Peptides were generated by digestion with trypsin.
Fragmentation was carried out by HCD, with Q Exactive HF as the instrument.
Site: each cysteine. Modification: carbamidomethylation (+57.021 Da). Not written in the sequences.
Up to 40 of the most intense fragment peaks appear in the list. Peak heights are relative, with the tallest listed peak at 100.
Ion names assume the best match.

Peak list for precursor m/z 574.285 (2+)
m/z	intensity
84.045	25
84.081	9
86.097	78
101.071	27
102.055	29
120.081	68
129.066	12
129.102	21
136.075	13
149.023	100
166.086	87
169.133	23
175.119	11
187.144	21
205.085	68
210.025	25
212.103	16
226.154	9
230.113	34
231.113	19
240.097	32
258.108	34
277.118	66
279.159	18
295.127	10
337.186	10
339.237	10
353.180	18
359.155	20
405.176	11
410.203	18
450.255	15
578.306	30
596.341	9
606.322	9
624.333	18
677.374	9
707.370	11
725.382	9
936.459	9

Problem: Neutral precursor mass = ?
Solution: (m/z − 1.00728) × 2 = 1146.555 Da.

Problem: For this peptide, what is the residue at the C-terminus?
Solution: F, phenylalanine.

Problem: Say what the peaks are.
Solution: 84.045 Imm-E-18 | 86.097 Imm-L/I | 101.071 Imm-Q | 102.055 a1 | 120.081 Imm-F | 166.086 y1 | 230.113 a2 | 240.097 b2-18 | 258.108 b2 | 277.118 y2-18 | 295.127 y2 | 353.180 b3-18 | 359.155 int(TQE) | 405.176 y3-18 | 410.203 b4-18 | 596.341 a6 | 606.322 b6-18 | 624.333 b6 | 707.370 b7-18 | 725.382 b7

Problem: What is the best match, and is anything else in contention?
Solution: EQLGPVTQEF, probability 99%

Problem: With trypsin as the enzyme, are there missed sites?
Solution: No missed cleavages.